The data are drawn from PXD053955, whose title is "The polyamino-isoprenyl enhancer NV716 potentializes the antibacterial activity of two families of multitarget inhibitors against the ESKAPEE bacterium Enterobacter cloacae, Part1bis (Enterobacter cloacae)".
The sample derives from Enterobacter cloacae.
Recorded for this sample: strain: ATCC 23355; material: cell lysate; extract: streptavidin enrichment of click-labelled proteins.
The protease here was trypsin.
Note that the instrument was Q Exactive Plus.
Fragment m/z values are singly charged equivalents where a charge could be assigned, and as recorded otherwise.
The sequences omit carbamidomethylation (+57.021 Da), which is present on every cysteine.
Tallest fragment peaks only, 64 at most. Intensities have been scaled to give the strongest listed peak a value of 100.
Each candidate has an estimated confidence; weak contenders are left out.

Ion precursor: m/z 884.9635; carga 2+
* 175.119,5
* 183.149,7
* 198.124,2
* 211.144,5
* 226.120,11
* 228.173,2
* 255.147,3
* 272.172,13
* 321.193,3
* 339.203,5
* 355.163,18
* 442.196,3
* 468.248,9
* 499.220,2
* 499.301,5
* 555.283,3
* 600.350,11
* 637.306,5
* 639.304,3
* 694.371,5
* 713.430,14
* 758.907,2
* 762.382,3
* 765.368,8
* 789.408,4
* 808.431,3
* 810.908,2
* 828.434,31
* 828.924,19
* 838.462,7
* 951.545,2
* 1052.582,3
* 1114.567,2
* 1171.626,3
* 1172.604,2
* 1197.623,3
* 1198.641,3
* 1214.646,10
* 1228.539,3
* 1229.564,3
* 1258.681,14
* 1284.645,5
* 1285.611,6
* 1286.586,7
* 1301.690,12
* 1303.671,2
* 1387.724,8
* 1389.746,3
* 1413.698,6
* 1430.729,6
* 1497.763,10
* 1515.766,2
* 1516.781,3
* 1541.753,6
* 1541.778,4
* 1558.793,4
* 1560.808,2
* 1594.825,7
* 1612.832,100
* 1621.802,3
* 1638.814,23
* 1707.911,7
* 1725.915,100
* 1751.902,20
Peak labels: 175.119 -> y1 | 183.149 -> a2 | 211.144 -> b2 | 255.147 -> y2-NH3 | 272.172 -> y2 | 321.193 -> b3-H2O | 339.203 -> b3 | 355.163 -> internal-PQE | 442.196 -> internal-PQES | 468.248 -> b4 | 499.220 -> internal-PQESG | 499.301 -> y5 | 555.283 -> b5 | 600.350 -> y6 | 713.430 -> y7 | 789.408 -> b16-NH3²⁺ | 1197.623 -> y12-NH3 | 1198.641 -> y12-NH3 isotope | 1214.646 -> y12 | 1284.645 -> y13-NH3 | 1301.690 -> y13 | 1413.698 -> y14-NH3 | 1430.729 -> y14 | 1497.763 -> b15 | 1541.753 -> y15-NH3 | 1558.793 -> y15 | 1594.825 -> b16 | 1638.814 -> y16-NH3
Rank 1: IPQESGGTK(carb)DITGGLPR
Probability correct: 80%
Next best: nothing close
Measured neutral mass: 1767.912 Da